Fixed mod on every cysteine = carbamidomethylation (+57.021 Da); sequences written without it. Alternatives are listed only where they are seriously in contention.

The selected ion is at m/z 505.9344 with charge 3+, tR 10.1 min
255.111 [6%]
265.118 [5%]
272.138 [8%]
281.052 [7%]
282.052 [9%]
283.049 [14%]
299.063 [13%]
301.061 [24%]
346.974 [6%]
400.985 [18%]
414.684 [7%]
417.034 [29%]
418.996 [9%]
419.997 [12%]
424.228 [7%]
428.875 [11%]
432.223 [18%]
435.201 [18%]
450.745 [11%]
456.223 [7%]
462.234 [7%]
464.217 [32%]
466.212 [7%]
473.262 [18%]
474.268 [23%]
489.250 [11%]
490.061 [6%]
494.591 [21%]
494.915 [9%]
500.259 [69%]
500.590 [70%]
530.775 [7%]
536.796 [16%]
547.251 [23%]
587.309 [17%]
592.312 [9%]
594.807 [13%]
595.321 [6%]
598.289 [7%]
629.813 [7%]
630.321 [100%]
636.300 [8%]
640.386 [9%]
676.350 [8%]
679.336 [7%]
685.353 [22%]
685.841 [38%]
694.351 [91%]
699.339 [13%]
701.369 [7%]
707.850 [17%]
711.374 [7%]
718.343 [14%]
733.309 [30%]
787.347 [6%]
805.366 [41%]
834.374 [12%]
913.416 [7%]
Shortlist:
1. KQAQDVVREEASR (prob. 0.99)
Modifications: none
Formula: C61H106N22O23
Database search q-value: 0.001
Residues whose order the peaks leave open: V6-E9, A11-R13
Peaks accounted for: 462.234 = y4 | 473.262 = y8^2+ | 530.775 = y9^2+ | 594.807 = y10^2+ | 630.321 = y11^2+ | 694.351 = y12^2+ | 592.312 = b10^2+ | 685.353 = y12-H2O^2+ | 685.841 = y12-NH3^2+ | 500.259 = prec-NH3^3+ | 500.590 = prec-NH3^3+ isotope

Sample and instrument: Sample origin: Myxococcus xanthus DK 1622. The sample: strain: DK1622 background; material: cells. Peptides were generated by digestion with trypsin. Tandem mass spectra were obtained on Orbitrap Exploris 480 by means of HCD fragmentation.